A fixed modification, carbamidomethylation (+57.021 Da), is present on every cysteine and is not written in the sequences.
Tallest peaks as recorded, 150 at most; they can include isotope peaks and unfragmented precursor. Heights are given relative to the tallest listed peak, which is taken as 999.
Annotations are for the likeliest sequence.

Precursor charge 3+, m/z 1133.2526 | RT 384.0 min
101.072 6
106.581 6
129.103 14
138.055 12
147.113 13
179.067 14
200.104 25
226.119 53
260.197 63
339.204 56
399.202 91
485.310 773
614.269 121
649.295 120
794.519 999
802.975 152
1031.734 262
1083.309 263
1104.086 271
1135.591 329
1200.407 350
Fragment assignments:
* 147.113 = y1 +K
* 260.197 = y2 +L
* 485.310 = y4 +PQ
* 794.519 = y7 +PVL
* 200.104 = b2 +AQ
* 399.202 = b4 +QA
* 129.103 = y1-H2O
* 226.119 = int PQ
* 339.204 = int LPQ
* 101.072 = Q immonium
Proposed peptide: AQQAQAVNSLM(ox)SVVAEIDNALEM(ox)SAPVLPQLK (possible, 60%)
Neutral mass: 3396.736 Da

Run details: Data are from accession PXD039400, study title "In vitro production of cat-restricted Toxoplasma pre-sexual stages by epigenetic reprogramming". Species listed for the study: Homo sapiens and Toxoplasma gondii RH. Experimental condition: strain: RH AP2XII-1 mAID / AP2XI-2 mAID; material: infected human foreskin fibroblast cells; genotype: AP2XII-1 and AP2XI-2 conditional double knockdown (auxin-inducible degron); treatment: indole-3-acetic acid (AP2 depletion); time: 48 h; medium: DMEM with 10% fetal bovine serum. The protein sample was treated with trypsin for digestion. These spectra were measured on Q Exactive HF.